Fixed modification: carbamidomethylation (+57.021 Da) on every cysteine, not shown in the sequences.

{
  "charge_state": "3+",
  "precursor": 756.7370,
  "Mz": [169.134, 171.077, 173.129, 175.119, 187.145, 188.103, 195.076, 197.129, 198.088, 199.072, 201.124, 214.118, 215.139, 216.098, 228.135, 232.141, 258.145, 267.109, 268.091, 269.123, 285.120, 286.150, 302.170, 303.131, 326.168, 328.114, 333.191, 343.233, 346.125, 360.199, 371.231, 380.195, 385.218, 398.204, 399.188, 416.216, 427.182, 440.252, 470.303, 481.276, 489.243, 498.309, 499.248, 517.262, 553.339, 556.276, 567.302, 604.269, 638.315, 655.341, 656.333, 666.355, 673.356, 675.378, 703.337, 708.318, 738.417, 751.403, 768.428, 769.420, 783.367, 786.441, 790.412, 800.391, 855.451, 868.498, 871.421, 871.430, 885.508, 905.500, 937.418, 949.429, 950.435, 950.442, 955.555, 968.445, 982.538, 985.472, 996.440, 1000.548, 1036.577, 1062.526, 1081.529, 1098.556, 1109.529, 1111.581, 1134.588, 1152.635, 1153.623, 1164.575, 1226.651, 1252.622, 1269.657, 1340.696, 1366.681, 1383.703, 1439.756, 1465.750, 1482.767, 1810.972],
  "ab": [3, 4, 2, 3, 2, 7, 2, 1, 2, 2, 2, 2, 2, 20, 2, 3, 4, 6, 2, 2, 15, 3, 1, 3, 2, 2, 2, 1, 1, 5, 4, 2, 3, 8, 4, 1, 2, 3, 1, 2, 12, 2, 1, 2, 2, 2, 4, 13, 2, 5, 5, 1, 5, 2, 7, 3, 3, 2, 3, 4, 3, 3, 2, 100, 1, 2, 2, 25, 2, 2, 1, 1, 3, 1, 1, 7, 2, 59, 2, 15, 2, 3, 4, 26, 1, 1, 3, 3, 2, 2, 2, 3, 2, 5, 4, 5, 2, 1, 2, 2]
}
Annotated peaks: 175.119 y1 +R; 232.141 y2 +G; 360.199 y3 +Q; 489.243 y4 +E; 604.269 y5 +D; 703.337 y6 +V; 800.391 y7 +P; 871.430 y8 +A; 985.472 y9 +N; 1098.556 y10 +L; 1269.657 y11 +K(+43.01); 1383.703 y12 +N; 1482.767 y13 +V; 216.098 b2 +NT; 303.131 b3 +S; 416.216 b4 +I; 517.262 b5 +T; 673.356 b7 +GV; 786.441 b8 +I; 885.508 b9 +V; 783.367 y7-NH3; 968.445 y9-NH3; 1081.529 y10-NH3; 1252.622 y11-NH3; 1366.681 y12-NH3; 1465.750 y13-NH3; 198.088 b2-H2O; 199.072 b2-NH3; 285.120 b3-H2O; 398.204 b4-H2O; 399.188 b4-NH3; 499.248 b5-H2O; 556.276 b6-H2O; 655.341 b7-H2O; 656.333 b7-NH3; 768.428 b8-H2O; 1152.635 b11-H2O; 1153.623 b11-NH3; 188.103 a2; 169.134 internal PV-CO; 173.129 internal SI-CO; 187.145 internal IT-CO; 197.129 internal PV; 201.124 internal SI; 214.118 internal VN; 215.139 internal IT; 228.135 internal LN; 258.145 internal TGV; 286.150 internal NK(+43.01); 302.170 internal TSI; 371.231 internal ITGV; 385.218 internal VNK(+43.01)
Matches:
* NTSITGVIVNK(+43.01)LNAPVDEQGR | high, 90%
Mods: carbamylation on K11 | Calculated monoisotopic mass: 2267.1870 Da | Precursor error: +1.0 ppm | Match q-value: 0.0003 | Order taken from the database: N1-T2, G6-V7

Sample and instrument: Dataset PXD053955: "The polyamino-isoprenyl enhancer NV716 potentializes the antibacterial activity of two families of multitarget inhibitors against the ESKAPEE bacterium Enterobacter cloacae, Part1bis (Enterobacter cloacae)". Sampled organism(s): Enterobacter cloacae. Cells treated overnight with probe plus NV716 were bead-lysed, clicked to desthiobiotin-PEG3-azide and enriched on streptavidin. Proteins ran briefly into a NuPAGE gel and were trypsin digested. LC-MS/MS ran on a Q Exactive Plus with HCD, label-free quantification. Sample conditions: strain: ATCC 23355; material: cell lysate; extract: streptavidin enrichment of click-labelled proteins. Peptides were generated by digestion with trypsin. Instrument = Q Exactive Plus. Where isotope peaks gave a fragment's charge, it was converted to its singly charged m/z.